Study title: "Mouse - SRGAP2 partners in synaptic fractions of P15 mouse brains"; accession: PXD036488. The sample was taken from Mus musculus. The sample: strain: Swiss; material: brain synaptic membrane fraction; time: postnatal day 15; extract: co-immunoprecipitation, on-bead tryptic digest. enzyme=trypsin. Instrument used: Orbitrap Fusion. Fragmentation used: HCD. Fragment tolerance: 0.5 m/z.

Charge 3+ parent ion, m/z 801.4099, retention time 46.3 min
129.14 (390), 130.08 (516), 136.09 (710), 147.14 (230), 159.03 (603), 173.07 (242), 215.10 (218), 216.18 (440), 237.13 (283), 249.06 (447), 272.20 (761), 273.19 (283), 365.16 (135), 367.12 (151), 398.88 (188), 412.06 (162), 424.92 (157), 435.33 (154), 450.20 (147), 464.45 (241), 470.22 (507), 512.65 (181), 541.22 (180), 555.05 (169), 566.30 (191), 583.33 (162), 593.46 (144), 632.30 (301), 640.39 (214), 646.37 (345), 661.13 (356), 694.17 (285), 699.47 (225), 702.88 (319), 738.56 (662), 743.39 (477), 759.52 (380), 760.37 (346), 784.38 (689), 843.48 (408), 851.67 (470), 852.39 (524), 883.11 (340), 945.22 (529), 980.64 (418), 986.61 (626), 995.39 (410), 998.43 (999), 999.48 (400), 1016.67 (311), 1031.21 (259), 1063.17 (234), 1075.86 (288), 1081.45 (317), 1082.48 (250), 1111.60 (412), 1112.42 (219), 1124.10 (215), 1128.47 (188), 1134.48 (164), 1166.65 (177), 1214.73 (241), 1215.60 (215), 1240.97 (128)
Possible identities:
1. MSSHGKDPSPGPLIDVSNIPTPR, secure
Molecular formula: C103H168N30O34S
Precursor error: +0.8 ppm
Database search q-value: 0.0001
Measured neutral mass: 2401.208 Da
Stretches of unproven order: M1-H4, G5-S9, P12-L13, D15-V16, S17-N18, P20-T21, P22-R23
Fragment matches:
272.20 y2
464.45 b9(2+)
470.22 y4
512.65 b10(2+)
541.22 b11(2+)
566.30 y5-17
583.33 y5
646.37 b13(2+)
661.13 y12(2+)
702.88 b14(2+)
738.56 y14(2+)
743.39 b7 or b22(3+)
784.38 y7
980.64 y19(2+)
998.43 y9
999.48 y9 M+1
1081.45 b11
1082.48 b11 M+1
1111.60 y10
1112.42 y10 M+1